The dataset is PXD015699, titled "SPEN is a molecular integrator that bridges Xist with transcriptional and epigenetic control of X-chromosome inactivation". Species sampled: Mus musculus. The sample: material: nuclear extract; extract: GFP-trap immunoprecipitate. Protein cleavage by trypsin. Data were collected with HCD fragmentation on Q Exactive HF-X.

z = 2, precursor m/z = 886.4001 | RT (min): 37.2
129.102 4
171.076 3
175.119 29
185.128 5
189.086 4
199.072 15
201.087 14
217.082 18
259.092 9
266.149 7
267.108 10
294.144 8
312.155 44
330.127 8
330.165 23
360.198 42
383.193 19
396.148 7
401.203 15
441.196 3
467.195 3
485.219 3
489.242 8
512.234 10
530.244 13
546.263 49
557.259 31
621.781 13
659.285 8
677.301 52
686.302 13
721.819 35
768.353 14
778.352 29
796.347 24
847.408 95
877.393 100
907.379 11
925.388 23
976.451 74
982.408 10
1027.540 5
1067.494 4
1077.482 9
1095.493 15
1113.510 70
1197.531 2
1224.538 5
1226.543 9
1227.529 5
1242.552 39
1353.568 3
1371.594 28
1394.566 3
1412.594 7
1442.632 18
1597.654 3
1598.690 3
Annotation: 175.119 [y1], 185.128 [internal LA], 189.086 [a2], 199.072 [b2-H2O], 201.087 [internal AE], 217.082 [b2], 259.092 [internal EE], 267.108 [internal EH], 312.155 [b3-H2O], 330.127 [internal AEE], 330.165 [b3], 360.198 [y3], 383.193 [b4-H2O], 396.148 [internal EEH], 401.203 [b4], 489.242 [y4], 512.234 [b5-H2O], 530.244 [b5], 546.263 [y5], 557.259 [y10^2], 621.781 [y11^2], 659.285 [b6], 677.301 [y6], 686.302 [y12^2], 721.819 [y13^2], 768.353 [a7], 796.347 [b7], 847.408 [y8], 877.393 [p-H2O^2], 907.379 [b8-H2O], 925.388 [b8], 976.451 [y9], 982.408 [b9], 1067.494 [a10], 1077.482 [b10-H2O], 1095.493 [b10], 1113.510 [y10], 1224.538 [y11-H2O], 1226.543 [b11], 1242.552 [y11], 1371.594 [y12], 1412.594 [b13], 1442.632 [y13]
Match: ESLAEEHEGLMGEGQR
P(correct): 0.99
Mods: none; Formula: C71H114N22O29S; Intensity explained: 92%; Backbone bonds with an ion: 13 of 15; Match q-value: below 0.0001; Protein: Cleavage and polyadenylation specificity factor subunit 1 (Cpsf1, Q9EPU4); Taxon: Mus musculus; Residues whose order the peaks leave open: E1-S2, G14-Q15